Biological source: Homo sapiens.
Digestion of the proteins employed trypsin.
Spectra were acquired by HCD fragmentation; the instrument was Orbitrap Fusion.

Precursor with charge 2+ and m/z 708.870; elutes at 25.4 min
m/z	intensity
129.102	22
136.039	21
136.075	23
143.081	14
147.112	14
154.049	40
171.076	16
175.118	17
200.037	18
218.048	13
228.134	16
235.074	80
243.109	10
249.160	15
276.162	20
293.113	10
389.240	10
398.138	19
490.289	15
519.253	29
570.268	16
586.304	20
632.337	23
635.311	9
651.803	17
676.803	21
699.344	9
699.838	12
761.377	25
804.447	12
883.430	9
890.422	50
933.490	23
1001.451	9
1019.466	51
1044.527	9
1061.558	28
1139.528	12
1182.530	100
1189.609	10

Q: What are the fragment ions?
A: 129.102 = y1-H2O, 147.112 = y1, 228.134 = b2, 389.240 = y3, 490.289 = y4, 586.304 = y10-H2O²⁺, 804.447 = y7, 933.490 = y8, 1044.527 = y9-NH3, 1061.558 = y9, 1189.609 = y10

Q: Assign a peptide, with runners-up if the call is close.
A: INQQENSLTLEK - 99%
Likely also present: SM[Oxidation]YEEEINETR, charge 2, m/z 708.80; its peaks: 175.118 = y1, 235.074 = b2, 398.138 = b3, 519.253 = y4, 632.337 = y5, 761.377 = y6, 890.422 = y7, 1019.466 = y8, 1182.530 = y9